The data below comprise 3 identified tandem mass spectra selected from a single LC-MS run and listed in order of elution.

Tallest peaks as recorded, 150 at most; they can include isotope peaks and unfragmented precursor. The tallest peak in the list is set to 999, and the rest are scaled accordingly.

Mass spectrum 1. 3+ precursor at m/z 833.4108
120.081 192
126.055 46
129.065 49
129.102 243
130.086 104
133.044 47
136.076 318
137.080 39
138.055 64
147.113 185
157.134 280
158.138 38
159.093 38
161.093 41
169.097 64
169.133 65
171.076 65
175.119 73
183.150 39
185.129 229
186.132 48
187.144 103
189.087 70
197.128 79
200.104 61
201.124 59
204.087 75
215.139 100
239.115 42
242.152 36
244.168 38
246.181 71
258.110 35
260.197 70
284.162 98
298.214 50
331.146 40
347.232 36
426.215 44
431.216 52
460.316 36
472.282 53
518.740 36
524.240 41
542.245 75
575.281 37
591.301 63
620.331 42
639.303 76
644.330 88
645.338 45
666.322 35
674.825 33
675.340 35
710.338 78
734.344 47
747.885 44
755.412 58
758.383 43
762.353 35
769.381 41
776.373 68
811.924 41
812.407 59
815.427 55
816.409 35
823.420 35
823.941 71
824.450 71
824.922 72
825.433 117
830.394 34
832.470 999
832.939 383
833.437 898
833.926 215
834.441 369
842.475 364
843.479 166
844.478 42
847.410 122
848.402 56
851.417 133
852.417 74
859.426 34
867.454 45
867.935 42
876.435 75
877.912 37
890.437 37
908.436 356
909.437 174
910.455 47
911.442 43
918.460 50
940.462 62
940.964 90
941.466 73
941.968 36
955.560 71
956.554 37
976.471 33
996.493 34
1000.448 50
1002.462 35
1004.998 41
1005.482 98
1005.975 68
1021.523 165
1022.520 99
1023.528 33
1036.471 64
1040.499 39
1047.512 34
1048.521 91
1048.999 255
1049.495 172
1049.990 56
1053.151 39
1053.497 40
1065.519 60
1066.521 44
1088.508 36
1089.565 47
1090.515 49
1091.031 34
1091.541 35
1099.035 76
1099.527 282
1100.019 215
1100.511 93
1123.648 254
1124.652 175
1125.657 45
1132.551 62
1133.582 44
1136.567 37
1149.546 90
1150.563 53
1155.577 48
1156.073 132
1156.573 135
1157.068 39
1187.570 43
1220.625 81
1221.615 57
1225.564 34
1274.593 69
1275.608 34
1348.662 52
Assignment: TSLEQSM[Oxidation]KDLQAQLGPYTDDLK picked at isotope +1
Estimated confidence: 0.99
Other possibilities: n/a
Formula: C106H173N27O40S; Protein: Apolipoprotein A-IV (A0A8C4DD04)
Fragment annotation: 147.113 (y1); 260.197 (y2); 591.301 (y5); 851.417 (y7); 426.215 (y7^2+); 908.436 (y8); 1021.523 (y9); 1220.625 (y11); 189.087 (b2); 431.216 (b4); 1036.471 (b9); 518.740 (b9^2+); 1149.546 (b10); 575.281 (b10^2+); 639.303 (b11^2+); 1348.662 (b12); 674.825 (b12^2+); 129.102 (y1-H2O); 130.086 (y1-NH3); 890.437 (y8-H2O); 1132.551 (y10-NH3); 171.076 (b2-H2O); 284.162 (b3-H2O); 542.245 (b5-NH3); 666.322 (b12-NH3^2+); 161.093 (a2); 136.076 (Imm-Y); 137.080 (Imm-Y iso1); 852.417 (y7 iso1); 909.437 (y8 iso1); 1022.520 (y9 iso1); 1023.528 (y9 iso2)

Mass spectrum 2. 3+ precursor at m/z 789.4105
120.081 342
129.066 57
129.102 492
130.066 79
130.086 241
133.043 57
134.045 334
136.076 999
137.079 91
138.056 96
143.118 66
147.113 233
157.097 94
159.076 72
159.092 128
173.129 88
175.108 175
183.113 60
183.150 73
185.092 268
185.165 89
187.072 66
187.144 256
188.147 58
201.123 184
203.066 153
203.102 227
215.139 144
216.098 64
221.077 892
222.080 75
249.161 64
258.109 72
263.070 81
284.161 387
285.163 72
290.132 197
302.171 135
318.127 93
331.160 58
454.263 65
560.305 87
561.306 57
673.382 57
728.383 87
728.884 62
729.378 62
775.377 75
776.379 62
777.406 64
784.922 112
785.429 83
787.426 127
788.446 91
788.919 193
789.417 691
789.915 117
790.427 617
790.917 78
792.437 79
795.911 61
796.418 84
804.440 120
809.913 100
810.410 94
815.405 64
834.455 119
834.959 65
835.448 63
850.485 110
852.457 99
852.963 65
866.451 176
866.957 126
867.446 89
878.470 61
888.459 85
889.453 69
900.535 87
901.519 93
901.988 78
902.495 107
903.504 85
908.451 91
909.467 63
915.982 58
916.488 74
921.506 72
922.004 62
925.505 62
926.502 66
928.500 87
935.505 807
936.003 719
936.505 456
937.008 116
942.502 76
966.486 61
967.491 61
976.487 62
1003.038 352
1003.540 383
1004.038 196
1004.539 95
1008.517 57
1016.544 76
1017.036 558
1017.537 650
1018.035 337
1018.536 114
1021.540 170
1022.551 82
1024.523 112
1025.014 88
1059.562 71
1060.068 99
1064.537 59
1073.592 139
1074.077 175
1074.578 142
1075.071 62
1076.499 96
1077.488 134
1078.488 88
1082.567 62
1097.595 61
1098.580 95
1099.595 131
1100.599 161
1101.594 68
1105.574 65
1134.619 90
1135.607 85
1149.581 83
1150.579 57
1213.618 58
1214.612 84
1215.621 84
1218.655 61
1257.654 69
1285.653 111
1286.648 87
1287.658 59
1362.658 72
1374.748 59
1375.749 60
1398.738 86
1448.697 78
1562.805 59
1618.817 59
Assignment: TTVLGLYGHYIRPQVGNYLSD
Estimated confidence: 0.99
Other possibilities: n/a
Formula: C108H164N28O32; Protein: Apolipoprotein A-II (apoa2, A0A8C4DAE6)
Fragment annotation: 134.045 (y1); 221.077 (y2); 1618.817 (y14); 809.913 (y14^2+); 976.487 (y17^2+); 1082.567 (y19^2+); 203.102 (b2); 302.171 (b3); 942.502 (b9); 1105.574 (b10); 1218.655 (b11); 1374.748 (b12); 878.470 (b16^2+); 935.505 (b17^2+); 1017.036 (b18^2+); 1073.592 (b19^2+); 203.066 (y2-H2O); 1024.523 (y18-NH3^2+); 185.092 (b2-H2O); 284.161 (b3-H2O); 454.263 (b5-H2O); 787.426 (b8-H2O); 926.502 (b17-H2O^2+); 1008.517 (b18-NH3^2+); 175.108 (a2); 129.102 (internal VG-CO); 157.097 (internal VG); 173.129 (internal TV-CO); 183.113 (internal TV-H2O); 201.123 (internal TV); 136.076 (Imm-Y); 137.079 (Imm-Y iso1); 222.080 (y2 iso1); 285.163 (b3-H2O iso1); 810.410 (y14^2+ iso1); 936.003 (b17^2+ iso1); 936.505 (b17^2+ iso2); 937.008 (b17^2+ iso3); 1017.537 (b18^2+ iso1); 1018.035 (b18^2+ iso2); 1018.536 (b18^2+ iso3); 1375.749 (b12 iso1)

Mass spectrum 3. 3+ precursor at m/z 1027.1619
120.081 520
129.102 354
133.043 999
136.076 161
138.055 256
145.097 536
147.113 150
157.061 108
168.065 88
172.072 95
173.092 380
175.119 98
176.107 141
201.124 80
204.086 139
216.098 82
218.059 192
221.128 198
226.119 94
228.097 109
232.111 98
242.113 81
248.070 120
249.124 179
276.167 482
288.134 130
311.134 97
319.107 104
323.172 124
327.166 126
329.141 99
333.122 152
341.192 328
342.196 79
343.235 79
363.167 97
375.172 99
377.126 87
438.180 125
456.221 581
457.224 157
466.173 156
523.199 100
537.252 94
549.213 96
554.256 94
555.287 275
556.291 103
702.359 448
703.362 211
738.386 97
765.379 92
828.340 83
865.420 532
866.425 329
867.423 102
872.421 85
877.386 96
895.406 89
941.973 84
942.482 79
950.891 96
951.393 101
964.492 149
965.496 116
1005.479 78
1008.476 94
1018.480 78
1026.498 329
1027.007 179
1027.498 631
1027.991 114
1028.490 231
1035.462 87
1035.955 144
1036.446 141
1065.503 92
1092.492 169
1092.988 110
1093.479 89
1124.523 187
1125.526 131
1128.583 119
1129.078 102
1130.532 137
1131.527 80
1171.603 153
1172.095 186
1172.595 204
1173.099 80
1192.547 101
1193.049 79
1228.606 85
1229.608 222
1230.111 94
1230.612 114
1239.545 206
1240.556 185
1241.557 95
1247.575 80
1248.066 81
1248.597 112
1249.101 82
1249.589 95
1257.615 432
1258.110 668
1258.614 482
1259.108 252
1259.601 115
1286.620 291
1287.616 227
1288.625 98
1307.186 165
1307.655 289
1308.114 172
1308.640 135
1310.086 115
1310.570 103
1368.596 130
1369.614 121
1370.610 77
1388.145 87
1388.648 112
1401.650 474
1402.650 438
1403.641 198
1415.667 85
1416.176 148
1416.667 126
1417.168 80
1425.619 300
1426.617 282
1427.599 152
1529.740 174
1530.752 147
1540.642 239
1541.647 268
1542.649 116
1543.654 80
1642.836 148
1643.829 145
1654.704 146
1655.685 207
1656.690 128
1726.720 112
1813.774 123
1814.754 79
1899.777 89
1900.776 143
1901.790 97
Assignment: FTGC[Carbamidomethyl]VGDSGSLNAAVLKN[Deamidated]GVNMFAIYDTR picked at isotope +1
Estimated confidence: 0.90
Other possibilities: n/a
Formula: C133H208N36O44S2; Protein: C1q domain-containing protein (LOC127368400, A0A8P4KRU9)
Fragment annotation: 175.119 (y1); 276.167 (y2); 554.256 (y4); 738.386 (y6); 1130.532 (y9); 1229.608 (y10); 1286.620 (y11); 1401.650 (y12); 1529.740 (y13); 765.379 (y13^2+); 1642.836 (y14); 1171.603 (y22^2+); 1257.615 (y24^2+); 1415.667 (y27^2+); 249.124 (b2); 466.173 (b4); 1248.597 (y24-H2O^2+); 288.134 (b3-H2O); 221.128 (a2); 438.180 (a4); 319.107 (internal TGC[Carbamidomethyl]); 120.081 (Imm-F); 133.043 (Imm-C(cam)); 136.076 (Imm-Y); 1131.527 (y9 iso1); 1172.095 (y22^2+ iso1); 1172.595 (y22^2+ iso2); 1173.099 (y22^2+ iso3); 1230.612 (y10 iso1); 1249.101 (y24-H2O^2+ iso1); 1258.110 (y24^2+ iso1); 1258.614 (y24^2+ iso2); 1259.108 (y24^2+ iso3); 1287.616 (y11 iso1); 1288.625 (y11 iso2); 1402.650 (y12 iso1); 1416.176 (y27^2+ iso1); 1416.667 (y27^2+ iso2); 1417.168 (y27^2+ iso3); 1530.752 (y13 iso1); 1643.829 (y14 iso1)

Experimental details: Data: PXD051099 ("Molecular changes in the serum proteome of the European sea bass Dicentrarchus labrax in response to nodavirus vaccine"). Sample species: Dicentrarchus labrax. Sample conditions: material: blood serum. Protease for the digest: trypsin. Instrument for these spectra: Orbitrap Exploris 480.